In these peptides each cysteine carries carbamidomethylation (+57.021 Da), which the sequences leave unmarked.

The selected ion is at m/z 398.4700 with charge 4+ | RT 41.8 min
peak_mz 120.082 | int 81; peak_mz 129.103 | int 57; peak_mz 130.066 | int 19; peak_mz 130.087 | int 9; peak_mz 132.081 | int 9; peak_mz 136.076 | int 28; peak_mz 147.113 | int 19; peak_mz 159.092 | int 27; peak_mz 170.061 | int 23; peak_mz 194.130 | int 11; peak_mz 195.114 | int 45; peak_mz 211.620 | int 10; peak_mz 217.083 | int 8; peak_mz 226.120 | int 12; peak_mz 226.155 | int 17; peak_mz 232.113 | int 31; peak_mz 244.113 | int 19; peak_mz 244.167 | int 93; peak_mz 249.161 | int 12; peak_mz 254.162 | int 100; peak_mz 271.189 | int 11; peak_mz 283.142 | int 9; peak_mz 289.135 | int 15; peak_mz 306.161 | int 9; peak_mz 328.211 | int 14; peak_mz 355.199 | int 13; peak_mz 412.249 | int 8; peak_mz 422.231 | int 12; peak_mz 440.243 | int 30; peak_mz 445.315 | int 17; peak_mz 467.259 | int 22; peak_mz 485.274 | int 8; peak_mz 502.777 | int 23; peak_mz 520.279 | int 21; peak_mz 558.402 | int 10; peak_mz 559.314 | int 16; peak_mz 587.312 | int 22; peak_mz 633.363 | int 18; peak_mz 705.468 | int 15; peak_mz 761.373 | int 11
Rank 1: [+42.0106]-QIRFAIGMWKGNK - 45% or anything else - 55%
Explained peaks: 120.082 F immonium; 129.103 y1-H2O; 159.092 W immonium; 502.777 y9++; 467.259 y8++; 147.113 y1; 130.087 y1-NH3

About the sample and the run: The sample originates from Homo sapiens. Fragmentation was done with HCD.